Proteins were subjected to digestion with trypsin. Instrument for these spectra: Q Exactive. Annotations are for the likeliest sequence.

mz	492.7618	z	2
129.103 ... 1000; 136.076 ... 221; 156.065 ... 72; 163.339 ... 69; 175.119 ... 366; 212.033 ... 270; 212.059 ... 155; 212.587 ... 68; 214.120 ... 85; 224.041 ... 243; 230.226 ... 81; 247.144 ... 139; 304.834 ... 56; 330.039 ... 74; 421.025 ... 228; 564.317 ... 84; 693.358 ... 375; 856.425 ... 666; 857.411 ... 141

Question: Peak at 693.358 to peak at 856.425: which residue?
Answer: Observed 163.067, residue mass 163.063, matched to tyrosine (Y).

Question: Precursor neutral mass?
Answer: It comes to 983.509 Da, via (m/z − 1.00728) × 2.

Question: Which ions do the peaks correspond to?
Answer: imm. Y at 136.076, y1 at 175.119, y4 at 564.317, y5 at 693.358, y6 at 856.425

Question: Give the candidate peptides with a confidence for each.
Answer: KYEEFIR
Conf.: almost certain

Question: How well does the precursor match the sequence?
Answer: Error +1.4 ppm vs. calculated m/z 492.7611.

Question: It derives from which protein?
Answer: Ribosomal RNA small subunit methyltransferase I (rsmI, P37544), residues 203 to 209.